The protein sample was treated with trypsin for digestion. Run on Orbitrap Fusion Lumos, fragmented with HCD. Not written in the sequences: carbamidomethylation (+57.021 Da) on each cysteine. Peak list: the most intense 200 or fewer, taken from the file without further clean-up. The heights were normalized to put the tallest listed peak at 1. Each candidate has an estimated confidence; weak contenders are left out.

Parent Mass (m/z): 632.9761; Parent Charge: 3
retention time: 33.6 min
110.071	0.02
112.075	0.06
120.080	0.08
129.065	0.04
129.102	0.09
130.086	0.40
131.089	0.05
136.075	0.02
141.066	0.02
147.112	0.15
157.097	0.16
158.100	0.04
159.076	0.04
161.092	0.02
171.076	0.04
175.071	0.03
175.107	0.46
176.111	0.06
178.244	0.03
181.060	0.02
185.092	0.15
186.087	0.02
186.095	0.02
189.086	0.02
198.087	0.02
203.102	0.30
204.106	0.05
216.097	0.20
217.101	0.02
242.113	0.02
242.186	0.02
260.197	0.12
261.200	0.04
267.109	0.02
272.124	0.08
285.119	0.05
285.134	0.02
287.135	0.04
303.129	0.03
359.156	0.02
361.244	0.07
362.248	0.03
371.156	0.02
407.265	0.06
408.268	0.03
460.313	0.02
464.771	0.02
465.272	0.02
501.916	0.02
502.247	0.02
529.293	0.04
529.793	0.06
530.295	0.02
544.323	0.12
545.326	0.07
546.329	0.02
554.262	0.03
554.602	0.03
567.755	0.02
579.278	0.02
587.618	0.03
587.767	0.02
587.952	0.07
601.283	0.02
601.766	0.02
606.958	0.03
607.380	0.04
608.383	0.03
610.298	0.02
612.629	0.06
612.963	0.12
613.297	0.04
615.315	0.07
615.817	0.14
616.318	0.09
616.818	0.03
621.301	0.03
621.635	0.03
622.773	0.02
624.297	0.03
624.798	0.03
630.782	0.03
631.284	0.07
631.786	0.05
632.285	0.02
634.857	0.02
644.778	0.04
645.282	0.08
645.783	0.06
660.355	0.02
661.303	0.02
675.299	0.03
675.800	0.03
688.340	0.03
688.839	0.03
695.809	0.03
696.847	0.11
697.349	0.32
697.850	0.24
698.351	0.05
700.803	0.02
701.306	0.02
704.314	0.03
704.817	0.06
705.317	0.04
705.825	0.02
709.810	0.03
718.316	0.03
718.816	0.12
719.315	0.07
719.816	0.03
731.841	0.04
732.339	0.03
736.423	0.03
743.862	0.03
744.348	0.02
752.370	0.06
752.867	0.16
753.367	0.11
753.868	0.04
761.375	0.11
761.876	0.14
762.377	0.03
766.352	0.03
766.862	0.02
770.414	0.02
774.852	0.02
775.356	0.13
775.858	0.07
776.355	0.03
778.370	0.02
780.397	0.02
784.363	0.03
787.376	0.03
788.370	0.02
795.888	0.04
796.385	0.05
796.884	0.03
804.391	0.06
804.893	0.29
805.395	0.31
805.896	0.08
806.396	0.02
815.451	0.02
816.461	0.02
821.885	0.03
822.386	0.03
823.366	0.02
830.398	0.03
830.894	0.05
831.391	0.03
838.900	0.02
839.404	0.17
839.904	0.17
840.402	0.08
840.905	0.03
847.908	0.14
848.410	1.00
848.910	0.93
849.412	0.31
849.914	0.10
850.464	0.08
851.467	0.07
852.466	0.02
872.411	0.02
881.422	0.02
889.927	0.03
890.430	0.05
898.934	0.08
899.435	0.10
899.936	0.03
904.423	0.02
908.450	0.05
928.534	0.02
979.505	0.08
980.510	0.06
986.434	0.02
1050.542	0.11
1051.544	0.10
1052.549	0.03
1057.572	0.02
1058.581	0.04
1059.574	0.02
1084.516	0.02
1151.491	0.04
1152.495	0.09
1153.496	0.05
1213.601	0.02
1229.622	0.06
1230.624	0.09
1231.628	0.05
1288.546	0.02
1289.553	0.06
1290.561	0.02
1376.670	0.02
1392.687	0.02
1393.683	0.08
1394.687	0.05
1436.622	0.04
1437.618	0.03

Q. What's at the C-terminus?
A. The residue is lysine (K).

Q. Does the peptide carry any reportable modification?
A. No, none.

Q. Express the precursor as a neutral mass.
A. Using (m/z − 1.00728) × 3, the mass is 1895.906 Da.

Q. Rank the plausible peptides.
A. TTSSQYGDELRDHFLK
Est. probability: 99%

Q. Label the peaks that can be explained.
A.
ion	m/z
immonium H	110.07
immonium F	120.08
y1-H2O	129.10
y1-NH3	130.09
y1-NH3+i	131.09
immonium Y	136.08
y1	147.11
a2	175.11
a2+i	176.11
b2-H2O	185.09
b2-H2O+i	186.10
b2	203.10
b2+i	204.11
y2-H2O	242.19
y2	260.20
y2+i	261.20
b3-H2O	272.12
int SSQ-H2O	285.12
int SSQ	303.13
b4-H2O	359.16
y3	407.27
y3+i	408.27
y7²⁺	464.77
y7²⁺+i	465.27
y8²⁺	529.29
y4	544.32
y4+i	545.33
y4+2i	546.33
y10²⁺	615.32
y11-NH3²⁺	688.34
y11-NH3²⁺+i	688.84
y11²⁺	696.85
y12-NH3²⁺	752.37
y13²⁺	804.39
y6	815.45
y6+i	816.46
y14-H2O²⁺	838.90
y14²⁺	847.91
y7	928.53
y8	1057.57
y10	1229.62
y10+i	1230.62
y10+2i	1231.63
y11	1392.69
Probable second peptide in the scan: TNAENEFVTIK (2+, m/z 633.32): b2 216.10, b3 287.14, y3 361.24, y4 460.31, y5 607.38, y6 736.42, y7 850.46, y8 979.51, y9 1050.54